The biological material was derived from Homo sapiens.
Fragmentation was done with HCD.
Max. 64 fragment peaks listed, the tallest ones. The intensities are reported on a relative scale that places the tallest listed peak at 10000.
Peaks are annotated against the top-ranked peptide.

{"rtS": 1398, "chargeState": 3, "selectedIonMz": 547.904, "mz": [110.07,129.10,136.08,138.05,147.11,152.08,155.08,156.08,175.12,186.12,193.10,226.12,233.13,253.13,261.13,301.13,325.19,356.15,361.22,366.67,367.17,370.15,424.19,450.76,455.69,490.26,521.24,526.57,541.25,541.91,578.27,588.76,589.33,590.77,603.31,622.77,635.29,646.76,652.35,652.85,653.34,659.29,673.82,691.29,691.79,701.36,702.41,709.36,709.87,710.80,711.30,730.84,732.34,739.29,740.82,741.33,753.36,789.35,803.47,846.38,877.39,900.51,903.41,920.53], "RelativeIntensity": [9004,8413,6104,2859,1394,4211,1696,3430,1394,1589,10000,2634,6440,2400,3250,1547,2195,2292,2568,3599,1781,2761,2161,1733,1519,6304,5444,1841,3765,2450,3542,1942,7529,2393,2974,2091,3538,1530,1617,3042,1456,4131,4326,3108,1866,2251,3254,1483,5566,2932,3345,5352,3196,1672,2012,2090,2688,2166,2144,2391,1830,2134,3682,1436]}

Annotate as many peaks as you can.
[(156.08, "y1"), (253.13, "y2"), (367.17, "y4"), (424.19, "y5"), (521.24, "y6"), (578.27, "y7"), (635.29, "y8"), (732.34, "y9"), (366.67, "y9^2+"), (789.35, "y10"), (846.38, "y11"), (903.41, "y12"), (622.77, "y15^2+"), (691.29, "y16^2+"), (261.13, "b2"), (739.29, "b6"), (370.15, "b6^2+"), (455.69, "b9^2+"), (590.77, "y15-64^2+"), (659.29, "y16-64^2+"), (233.13, "a2"), (711.30, "a6"), (526.57, "p-64^3+"), (541.91, "p-18^3+"), (110.07, "immonium H"), (136.08, "immonium Y")]

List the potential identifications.
PYHGM(+15.99)HGGGPGGPGGGPH, probability 0.99

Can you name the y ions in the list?
y1, y2, y4, y5, y6, y7, y8, y9, y10, y11, y12, y15 and y16.

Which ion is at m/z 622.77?
That's y15^2+ at m/z 622.77, in other words the last 15 residues (GMHGGGPGGPGGGPH), charge 2+.

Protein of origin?
Splicing factor 1 (SF1, Q15637), residues 378 to 395.

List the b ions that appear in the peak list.
b2, b6 and b9.